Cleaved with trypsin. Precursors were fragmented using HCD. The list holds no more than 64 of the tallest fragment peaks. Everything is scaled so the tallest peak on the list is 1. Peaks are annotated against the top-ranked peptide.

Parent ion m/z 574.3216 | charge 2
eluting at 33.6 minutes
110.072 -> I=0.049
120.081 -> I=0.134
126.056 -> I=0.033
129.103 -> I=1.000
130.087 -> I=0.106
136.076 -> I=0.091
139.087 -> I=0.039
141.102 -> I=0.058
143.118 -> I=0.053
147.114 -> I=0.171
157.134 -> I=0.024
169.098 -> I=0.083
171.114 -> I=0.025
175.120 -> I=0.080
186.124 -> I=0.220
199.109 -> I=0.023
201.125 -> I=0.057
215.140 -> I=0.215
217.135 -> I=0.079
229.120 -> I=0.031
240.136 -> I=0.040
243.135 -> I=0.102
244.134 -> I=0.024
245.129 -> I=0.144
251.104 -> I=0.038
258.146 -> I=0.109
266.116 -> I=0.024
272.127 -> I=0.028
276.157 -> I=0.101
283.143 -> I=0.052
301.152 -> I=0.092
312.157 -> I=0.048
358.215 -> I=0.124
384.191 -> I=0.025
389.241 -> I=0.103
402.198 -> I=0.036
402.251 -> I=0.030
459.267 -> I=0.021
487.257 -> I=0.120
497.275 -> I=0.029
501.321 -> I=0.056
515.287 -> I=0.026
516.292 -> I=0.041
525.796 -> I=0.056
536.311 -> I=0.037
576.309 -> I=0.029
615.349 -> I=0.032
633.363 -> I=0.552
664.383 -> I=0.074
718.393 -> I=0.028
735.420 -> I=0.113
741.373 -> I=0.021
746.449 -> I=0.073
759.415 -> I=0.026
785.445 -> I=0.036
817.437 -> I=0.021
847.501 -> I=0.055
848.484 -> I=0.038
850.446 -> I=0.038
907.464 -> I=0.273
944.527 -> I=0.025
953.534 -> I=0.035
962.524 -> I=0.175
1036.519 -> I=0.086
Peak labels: {"y1": 147.114, "y2": 276.157, "y3": 389.241, "y4": 536.311, "y5": 633.363, "y6": 746.449, "y7": 847.501, "y8": 962.524, "b2": 186.124, "b3": 301.152, "b4": 402.198, "b5": 515.287, "b5++": 258.146, "b7": 759.415, "y1-H2O": 129.103, "y1-NH3": 130.087, "y5-H2O": 615.349, "b2-NH3": 169.098, "b3-H2O": 283.143, "b4-H2O": 384.191, "b5-H2O": 497.275, "IPF internal": 358.215, "PFLE internal": 487.257, "imm. F": 120.081}
Top candidate: GKDTIPFLEK - 99%
PTMs: none
Formula: C53H86N12O16
Precursor mass error: +0.2 ppm
Explained intensity: 60%
Bond coverage: 8 of 9
Observed mass: 1146.629 Da
Order taken from the database: G1-K2